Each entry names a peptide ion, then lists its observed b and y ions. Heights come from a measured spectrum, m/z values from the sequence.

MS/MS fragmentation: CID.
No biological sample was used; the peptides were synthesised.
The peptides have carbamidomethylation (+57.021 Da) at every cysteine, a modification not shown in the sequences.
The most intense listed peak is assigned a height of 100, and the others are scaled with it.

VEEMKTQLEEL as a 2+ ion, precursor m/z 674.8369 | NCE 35
229.12 : 13 b2
261.14 : 10 y2
358.16 : 13 b3
359.68 : 3 b6^2+
390.19 : 10 y3
423.70 : 1 b7^2+
430.74 : 1 y7^2+
480.25 : 2 b8^2+
489.20 : 14 b4
496.26 : 1 y8^2+
503.27 : 12 y4
544.77 : 18 b9^2+
560.78 : 7 y9^2+
609.29 : 100 b10^2+
617.30 : 19 b5
625.30 : 26 y10^2+
631.33 : 9 y5
718.34 : 18 b6
732.38 : 13 y6
846.40 : 22 b7
860.47 : 28 y7
959.49 : 38 b8
991.51 : 18 y8
1088.53 : 56 b9
1120.56 : 36 y9
1217.57 : 6 b10
1249.60 : 2 y10

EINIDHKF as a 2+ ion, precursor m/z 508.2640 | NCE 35
166.09 : 10 y1
243.13 : 18 b2
294.18 : 37 y2
330.18 : 4 y5^2+
357.18 : 20 b3
361.68 : 8 b6^2+
387.20 : 46 y6^2+
425.72 : 55 b7^2+
431.24 : 75 y3
443.74 : 59 y7^2+
470.26 : 18 b4
546.27 : 82 y4
585.29 : 22 b5
659.35 : 30 y5
722.35 : 18 b6
773.39 : 100 y6
850.44 : 18 b7
886.48 : 9 y7

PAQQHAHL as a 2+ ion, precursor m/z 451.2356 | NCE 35
169.10 : 7 b2
269.16 : 20 y2
297.16 : 10 b3
340.20 : 14 y3
367.19 : 6 y6^2+
385.69 : 100 b7^2+
402.71 : 16 y7^2+
425.21 : 9 b4
477.26 : 12 y4
562.27 : 12 b5
605.32 : 12 y5
633.31 : 21 b6
733.37 : 15 y6
770.37 : 3 b7
804.41 : 7 y7

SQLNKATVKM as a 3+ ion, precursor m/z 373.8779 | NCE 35
150.06 : 1 y1
216.10 : 18 b2
239.64 : 1 y4^2+
275.16 : 2 y5^2+
278.15 : 2 y2
321.68 : 3 b6^2+
329.18 : 3 b3
339.20 : 4 y6^2+
396.23 : 10 y7^2+
452.77 : 100 y8^2+
478.27 : 11 y4
485.79 : 2 b9^2+
516.80 : 3 y9^2+
549.31 : 2 y5

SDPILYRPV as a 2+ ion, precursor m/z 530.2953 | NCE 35
215.14 : 9 y2
300.12 : 2 b3
324.20 : 1 y5^2+
371.24 : 6 y3
413.20 : 19 b4
423.23 : 2 b7^2+
429.27 : 100 y7^2+
471.76 : 10 b8^2+
486.78 : 2 y8^2+
647.39 : 12 y5
689.35 : 5 b6
760.47 : 2 y6
845.45 : 20 b7
857.52 : 4 y7

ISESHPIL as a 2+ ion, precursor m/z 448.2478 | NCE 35
132.10 : 4 y1
201.12 : 43 b2
240.15 : 2 y4^2+
245.19 : 5 y2
277.63 : 1 b5^2+
283.67 : 6 y5^2+
326.16 : 2 b6^2+
330.17 : 7 b3
342.24 : 28 y3
348.19 : 7 y6^2+
382.70 : 55 b7^2+
391.71 : 8 y7^2+
417.20 : 6 b4
479.30 : 4 y4
554.26 : 19 b5
566.33 : 30 y5
651.31 : 20 b6
695.37 : 100 y6
764.39 : 35 b7
782.40 : 82 y7

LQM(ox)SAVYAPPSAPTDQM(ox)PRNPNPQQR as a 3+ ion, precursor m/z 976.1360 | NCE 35
547.25 : 2 b5
646.32 : 3 b6
691.34 : 1 y11^2+
809.39 : 3 b7
847.91 : 4 y14^2+
880.42 : 14 b8
883.42 : 1 y15^2+
926.94 : 4 y16^2+
1023.99 : 100 y18^2+
1059.51 : 27 y19^2+
1141.04 : 45 y20^2+
1190.58 : 24 y21^2+
1226.10 : 4 y22^2+
1269.61 : 5 y23^2+
1343.13 : 5 y24^2+
1381.68 : 2 y11

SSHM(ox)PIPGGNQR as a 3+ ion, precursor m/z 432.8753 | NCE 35
303.18 : 21 y2
312.13 : 2 b3
314.66 : 47 y6^2+
335.15 : 100 b6^2+
383.68 : 3 b7^2+
412.19 : 2 b8^2+
531.26 : 3 y5
628.32 : 85 y6
669.30 : 14 b6

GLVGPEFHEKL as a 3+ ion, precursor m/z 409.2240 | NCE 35
132.10 : 5 y1
171.11 : 16 b2
270.18 : 8 b3
327.20 : 2 b4
337.19 : 1 y5^2+
401.71 : 2 y6^2+
450.23 : 8 y7^2+
478.75 : 61 y8^2+
528.28 : 100 y9^2+
547.79 : 49 b10^2+

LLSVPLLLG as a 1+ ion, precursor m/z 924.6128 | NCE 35
302.21 : 4 y3
510.33 : 13 b5
512.34 : 81 y5
611.41 : 4 y6
623.41 : 23 b6
698.44 : 77 y7
736.50 : 36 b7
811.53 : 70 y8
849.58 : 100 b8